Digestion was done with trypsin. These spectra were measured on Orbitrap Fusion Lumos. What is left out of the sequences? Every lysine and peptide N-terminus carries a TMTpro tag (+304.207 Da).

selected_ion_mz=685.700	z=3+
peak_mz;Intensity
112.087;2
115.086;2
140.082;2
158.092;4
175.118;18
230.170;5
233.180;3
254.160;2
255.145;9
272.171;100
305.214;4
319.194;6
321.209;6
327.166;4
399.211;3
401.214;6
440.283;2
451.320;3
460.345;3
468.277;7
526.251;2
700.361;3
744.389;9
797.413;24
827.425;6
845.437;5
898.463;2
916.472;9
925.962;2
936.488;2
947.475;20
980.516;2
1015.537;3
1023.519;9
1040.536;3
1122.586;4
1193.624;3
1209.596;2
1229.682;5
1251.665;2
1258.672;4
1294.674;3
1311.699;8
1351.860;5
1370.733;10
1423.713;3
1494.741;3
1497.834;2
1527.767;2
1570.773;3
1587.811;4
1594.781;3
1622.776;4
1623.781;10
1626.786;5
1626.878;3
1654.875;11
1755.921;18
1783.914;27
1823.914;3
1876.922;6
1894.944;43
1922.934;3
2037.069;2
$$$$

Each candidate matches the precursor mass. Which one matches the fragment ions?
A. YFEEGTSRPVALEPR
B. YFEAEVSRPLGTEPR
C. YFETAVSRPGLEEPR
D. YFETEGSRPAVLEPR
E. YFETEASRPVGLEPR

Result: C, YFETAVSRPGLEEPR. Tally of matched b and y ions: 9 for A, 9 for B, 16 for C, 10 for D and 10 for E.

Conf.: 99%
Explained peaks: 175.118 is y1, 272.171 is y2, 401.214 is y3, 700.361 is y6, 797.413 is y7, 399.211 is y7++, 1311.699 is y12, 1587.811 is y14, 468.277 is b1, 744.389 is b3, 845.437 is b4, 916.472 is b5, 1015.537 is b6, 1258.672 is b8, 1654.875 is b12, 1783.914 is b13, 158.092 is y1-NH3, 254.160 is y2-H2O, 255.145 is y2-NH3, 936.488 is y8-NH3, 1023.519 is y9-NH3, 1122.586 is y10-NH3, 1193.624 is y11-NH3, 1294.674 is y12-NH3, 1423.713 is y13-NH3, 1570.773 is y14-NH3, 827.425 is b4-H2O, 898.463 is b5-H2O, 440.283 is a1, 1626.878 is a12, 1755.921 is a13, 526.251 is int(PGLEE), 112.087 is imm R-NH3, 305.214 is cleaved tag